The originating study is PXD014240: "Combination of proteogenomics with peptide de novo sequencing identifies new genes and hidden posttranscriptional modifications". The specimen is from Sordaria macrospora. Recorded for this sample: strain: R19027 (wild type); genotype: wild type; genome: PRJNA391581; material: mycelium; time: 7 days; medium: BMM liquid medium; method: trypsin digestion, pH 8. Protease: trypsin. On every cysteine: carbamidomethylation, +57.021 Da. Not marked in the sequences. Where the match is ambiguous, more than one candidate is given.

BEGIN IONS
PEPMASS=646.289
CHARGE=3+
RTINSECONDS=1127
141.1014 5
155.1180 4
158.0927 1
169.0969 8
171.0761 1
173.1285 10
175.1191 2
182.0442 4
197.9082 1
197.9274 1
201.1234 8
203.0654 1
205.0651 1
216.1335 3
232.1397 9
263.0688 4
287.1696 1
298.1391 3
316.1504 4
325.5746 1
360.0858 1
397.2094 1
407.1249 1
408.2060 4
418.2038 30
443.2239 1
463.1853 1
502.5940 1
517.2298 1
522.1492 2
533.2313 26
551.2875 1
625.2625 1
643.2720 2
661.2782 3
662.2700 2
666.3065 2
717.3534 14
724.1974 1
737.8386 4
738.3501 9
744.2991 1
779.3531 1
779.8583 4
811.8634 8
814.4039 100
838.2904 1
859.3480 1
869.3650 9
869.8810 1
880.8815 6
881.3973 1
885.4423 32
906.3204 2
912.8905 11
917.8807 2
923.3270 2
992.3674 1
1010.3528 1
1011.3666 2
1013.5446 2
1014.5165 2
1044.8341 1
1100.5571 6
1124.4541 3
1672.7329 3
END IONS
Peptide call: LSDM(+15.99)GSDDSKAPAIN(+0.98)GEGR
Reliability: 99%
Theoretical neutral mass: 1935.8480 Da
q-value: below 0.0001
Source protein: mitogen-activated protein kinase kinase (SMACR_01279, A0A8S8ZUP6)
Neutral mass: 1935.845 Da
Fragment matches:
y8	814.40
y9	885.44
y4	418.20
y5	533.23
y7	717.35
a2	173.13
y2	232.14
b2	201.12
int AP	169.10
int AP-CO	141.10
y15++	737.84
int DM(+15.99)	263.07
b3	316.15
int SK	216.13
y17-CH4SO	1672.73
b3-H2O	298.14
b9-H2O	906.32
y1	175.12
y10	1013.54
int SKA	287.17
y9++	443.22
int SD	203.07
int PAIN(+0.98)	397.21
b4	463.19
int M(+15.99)G	205.07
int SDM(+15.99)G	407.12
y1-NH3	158.09